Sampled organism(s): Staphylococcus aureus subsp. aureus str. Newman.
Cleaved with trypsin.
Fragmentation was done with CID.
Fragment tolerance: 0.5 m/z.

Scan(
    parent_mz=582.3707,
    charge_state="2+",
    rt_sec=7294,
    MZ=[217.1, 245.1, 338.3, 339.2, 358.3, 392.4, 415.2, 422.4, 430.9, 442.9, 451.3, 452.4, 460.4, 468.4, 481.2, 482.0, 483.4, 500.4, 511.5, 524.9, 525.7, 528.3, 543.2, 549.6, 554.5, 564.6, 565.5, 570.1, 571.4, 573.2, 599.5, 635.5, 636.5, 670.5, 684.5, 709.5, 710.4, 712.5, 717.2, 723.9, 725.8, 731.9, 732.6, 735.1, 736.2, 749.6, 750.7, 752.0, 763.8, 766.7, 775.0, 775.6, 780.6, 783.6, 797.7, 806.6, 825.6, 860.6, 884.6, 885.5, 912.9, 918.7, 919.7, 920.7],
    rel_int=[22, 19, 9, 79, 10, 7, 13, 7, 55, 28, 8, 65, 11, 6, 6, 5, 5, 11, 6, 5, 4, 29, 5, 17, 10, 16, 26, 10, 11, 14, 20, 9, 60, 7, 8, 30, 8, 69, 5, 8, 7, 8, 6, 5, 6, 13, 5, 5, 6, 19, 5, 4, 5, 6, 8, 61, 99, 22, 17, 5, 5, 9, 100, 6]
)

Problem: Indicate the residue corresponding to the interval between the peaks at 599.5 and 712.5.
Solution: It works out to 113.0, which fits leucine or isoleucine (L/I) (residue mass 113.1).

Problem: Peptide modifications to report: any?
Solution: Yes, the peptide is modified: a heavy SILAC label on K11.

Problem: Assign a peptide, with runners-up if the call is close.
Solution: MILGLALIPSK[Label:13C(6)15N(2)]
Estimated confidence: 99%

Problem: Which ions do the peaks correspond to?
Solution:
mz,ion
339.2,y3+
452.4,y4+
565.5,y5+
636.5,y6+
749.6,y7+
806.6,y8+
919.7,y9+
460.4,y9++
245.1,b2+
358.3,b3+
415.2,b4+
528.3,b5+
599.5,b6+
712.5,b7+
825.6,b8+
732.6,y7-NH3+
217.1,a2+
500.4,a5+
571.4,a6+
684.5,a7+
750.7,y7+ isotope
920.7,y9+ isotope

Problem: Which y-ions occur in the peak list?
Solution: y3, y4, y5, y6, y7, y8 and y9.

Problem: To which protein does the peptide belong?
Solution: Putative phosphoesterase NWMN_0885 (NWMN_0885, A6QFM5), residues 1 to 11.

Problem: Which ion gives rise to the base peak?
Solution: mz=919.7; ion=y9+; description=the last 9 residues (LGLALIPSK), charge 1+

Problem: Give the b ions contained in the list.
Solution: b2, b3, b4, b5, b6, b7 and b8.